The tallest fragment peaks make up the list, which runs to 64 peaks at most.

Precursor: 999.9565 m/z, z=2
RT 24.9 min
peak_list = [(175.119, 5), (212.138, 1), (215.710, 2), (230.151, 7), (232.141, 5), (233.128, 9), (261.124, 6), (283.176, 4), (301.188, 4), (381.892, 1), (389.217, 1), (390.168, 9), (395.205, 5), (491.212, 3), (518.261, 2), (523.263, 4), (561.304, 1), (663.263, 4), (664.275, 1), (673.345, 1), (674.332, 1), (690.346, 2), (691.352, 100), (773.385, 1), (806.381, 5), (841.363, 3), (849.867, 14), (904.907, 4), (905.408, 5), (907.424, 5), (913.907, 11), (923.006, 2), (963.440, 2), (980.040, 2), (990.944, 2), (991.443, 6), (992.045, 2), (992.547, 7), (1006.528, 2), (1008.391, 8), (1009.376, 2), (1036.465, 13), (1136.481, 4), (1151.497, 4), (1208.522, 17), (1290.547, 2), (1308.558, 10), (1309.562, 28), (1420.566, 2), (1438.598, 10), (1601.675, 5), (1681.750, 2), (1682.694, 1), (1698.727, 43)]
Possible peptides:
#1 ATKPYETGDETDPAGAYGR [very strong]
Theoretical neutral mass: 1997.8967 Da | Precursor error: +0.9 ppm | Intensity explained: 90% | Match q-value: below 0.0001 | Organism: Frankia alni
Annotation: [(175.119, "y1+"), (232.141, "y2+"), (395.205, "y3+"), (523.263, "y5+"), (691.352, "y7+"), (806.381, "y8+"), (907.424, "y9+"), (1036.465, "y10+"), (1151.497, "y11+"), (1208.522, "y12+"), (1309.562, "y13+"), (1438.598, "y14+"), (1601.675, "y15+"), (1698.727, "y16+"), (849.867, "y16++"), (913.907, "y17++"), (301.188, "b3+"), (561.304, "b5+"), (690.346, "b6+"), (963.440, "b9+"), (1308.558, "b12+"), (674.332, "y7-NH3+"), (904.907, "y17-H2O++"), (905.408, "y17-NH3++"), (283.176, "b3-H2O+"), (773.385, "b7-H2O+"), (1290.547, "b12-H2O+"), (990.944, "prec-H2O++"), (991.443, "prec-NH3++"), (212.138, "internal TK-H2O"), (230.151, "internal TK"), (233.128, "internal PY-CO"), (261.124, "internal PY"), (389.217, "internal KPY"), (390.168, "internal PYE"), (491.212, "internal PYET"), (518.261, "internal KPYE"), (663.263, "internal PYETGD")]

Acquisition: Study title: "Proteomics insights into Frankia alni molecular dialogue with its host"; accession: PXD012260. The sample comes from Frankia alni ACN14a. The sample: strain: ACN14a. The digesting enzyme was trypsin. MS instrument: Q Exactive.